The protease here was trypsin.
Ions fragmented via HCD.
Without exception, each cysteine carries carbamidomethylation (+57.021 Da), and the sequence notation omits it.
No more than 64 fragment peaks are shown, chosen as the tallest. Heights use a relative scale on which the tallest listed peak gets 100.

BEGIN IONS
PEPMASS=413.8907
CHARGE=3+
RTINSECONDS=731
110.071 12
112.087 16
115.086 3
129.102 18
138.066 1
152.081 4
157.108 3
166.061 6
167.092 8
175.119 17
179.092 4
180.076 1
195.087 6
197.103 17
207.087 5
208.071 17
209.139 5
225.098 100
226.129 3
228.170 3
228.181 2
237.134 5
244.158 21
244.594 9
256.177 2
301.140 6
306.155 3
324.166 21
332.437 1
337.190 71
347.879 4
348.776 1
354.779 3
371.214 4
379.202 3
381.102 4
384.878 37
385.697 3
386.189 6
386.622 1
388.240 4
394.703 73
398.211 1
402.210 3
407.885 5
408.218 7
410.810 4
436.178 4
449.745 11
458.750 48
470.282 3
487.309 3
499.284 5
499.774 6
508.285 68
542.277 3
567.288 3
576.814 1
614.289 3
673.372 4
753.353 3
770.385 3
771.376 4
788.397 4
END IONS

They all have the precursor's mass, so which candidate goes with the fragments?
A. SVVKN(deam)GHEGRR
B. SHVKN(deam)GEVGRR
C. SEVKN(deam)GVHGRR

Candidate B: SHVKN(deam)GEVGRR. The b and y ion matches total 3 for A, 15 for B and 3 for C.

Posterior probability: 99%
What each peak is: 225.098 -> b2 | 394.703 -> y7++ | 337.190 -> y6++ | 508.285 -> y9++ | 458.750 -> y8++ | 384.878 -> y10+++ | 244.158 -> y4++ | 324.166 -> b3 | 197.103 -> a2 | 175.119 -> y1 | 112.087 -> immonium R-NH3 | 110.071 -> immonium H | 449.745 -> y8-H2O++ | 408.218 -> precursor-NH3+++ | 386.189 -> y7-NH3++ | 499.774 -> y9-NH3++ | 207.087 -> b2-H2O | 237.134 -> int. HV | 499.284 -> y9-H2O++ | 407.885 -> precursor-H2O+++ | 209.139 -> int. HV-CO | 788.397 -> y7 | 371.214 -> y3-NH3 | 388.240 -> y3 | 673.372 -> y6 | 771.376 -> y7-NH3 | 385.697 -> y7-H2O++ | 753.353 -> b7 | 306.155 -> b3-H2O | 487.309 -> y4 | 228.170 -> int. VK | 567.288 -> b5 | 770.385 -> y7-H2O | 470.282 -> y4-NH3 | 157.108 -> y1-H2O | 576.814 -> y10++